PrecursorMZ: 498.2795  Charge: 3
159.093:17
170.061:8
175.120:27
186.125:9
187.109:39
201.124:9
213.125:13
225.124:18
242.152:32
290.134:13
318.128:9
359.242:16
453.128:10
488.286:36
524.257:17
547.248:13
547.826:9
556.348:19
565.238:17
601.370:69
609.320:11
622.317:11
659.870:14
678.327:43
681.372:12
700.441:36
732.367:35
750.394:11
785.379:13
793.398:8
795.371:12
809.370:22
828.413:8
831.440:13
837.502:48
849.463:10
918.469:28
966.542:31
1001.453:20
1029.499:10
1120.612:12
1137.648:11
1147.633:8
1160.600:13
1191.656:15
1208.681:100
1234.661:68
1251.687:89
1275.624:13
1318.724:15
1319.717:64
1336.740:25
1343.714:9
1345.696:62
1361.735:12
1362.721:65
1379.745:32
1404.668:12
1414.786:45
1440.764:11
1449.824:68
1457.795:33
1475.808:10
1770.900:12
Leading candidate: LQNK(carb)EHVIEALR (70%) / (carb)-LQNKEHVIEALR (10%) / something else (20%)
Localization is not certain.
Observed mass: 1491.817 Da
Assignments, assuming the first:
* 175.120 = y1
* 359.242 = y3
* 488.286 = y4
* 601.370 = y5
* 700.441 = y6
* 837.502 = y7
* 966.542 = y8
* 1137.648 = y9
* 1251.687 = y10
* 1379.745 = y11
* 242.152 = b2
* 793.398 = b6
* 1318.724 = b11
* 659.870 = b11++
* 1120.612 = y9-NH3
* 1234.661 = y10-NH3
* 1361.735 = y11-H2O
* 1362.721 = y11-NH3
* 681.372 = y11-H2O++
* 225.124 = b2-NH3

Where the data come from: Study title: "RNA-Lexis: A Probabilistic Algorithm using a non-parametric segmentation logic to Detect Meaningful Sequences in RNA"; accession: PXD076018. Species sampled: Homo sapiens. Peptides were generated by digestion with trypsin. Instrument | Orbitrap Exploris 480. The software merged each recognised isotope cluster into one peak at charge 1.